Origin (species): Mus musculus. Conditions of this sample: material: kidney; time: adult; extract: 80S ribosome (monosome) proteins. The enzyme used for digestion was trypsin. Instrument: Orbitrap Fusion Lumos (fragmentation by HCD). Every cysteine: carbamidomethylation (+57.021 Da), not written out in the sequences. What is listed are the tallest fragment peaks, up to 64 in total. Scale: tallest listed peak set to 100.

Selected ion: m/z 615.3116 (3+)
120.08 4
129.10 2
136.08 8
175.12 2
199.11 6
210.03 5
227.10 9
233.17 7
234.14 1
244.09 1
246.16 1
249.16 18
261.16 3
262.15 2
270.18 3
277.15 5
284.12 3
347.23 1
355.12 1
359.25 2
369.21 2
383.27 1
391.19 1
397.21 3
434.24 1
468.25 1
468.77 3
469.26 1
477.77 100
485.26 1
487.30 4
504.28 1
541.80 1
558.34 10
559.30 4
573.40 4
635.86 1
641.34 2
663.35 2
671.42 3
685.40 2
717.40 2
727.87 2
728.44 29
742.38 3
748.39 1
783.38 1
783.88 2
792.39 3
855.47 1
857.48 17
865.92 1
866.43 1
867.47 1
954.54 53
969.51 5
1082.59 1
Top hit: LFEENEINLTHIESR 90%
Mass error: +1.0 ppm
Backbone bonds with an ion: 13 of 14
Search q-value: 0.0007
Protein: Phenylalanine-4-hydroxylase (Pah, P16331)
Location: 54-68
Protein's organism: Mus musculus
Precursor neutral mass: 1842.913 Da
Peak identities:
- 175.12: y_1
- 262.15: y_2
- 391.19: y_3
- 504.28: y_4
- 641.34: y_5
- 742.38: y_6
- 855.47: y_7
- 969.51: y_8
- 485.26: y_8²⁺
- 1082.59: y_9
- 541.80: y_9²⁺
- 663.35: y_11²⁺
- 727.87: y_12²⁺
- 792.39: y_13²⁺
- 865.92: y_14²⁺
- 261.16: b_2
- 783.88: y_13-NH3²⁺
- 783.38: b_13-NH3²⁺
- 233.17: a_2
- 120.08: imm. F
- 866.43: y_14²⁺+i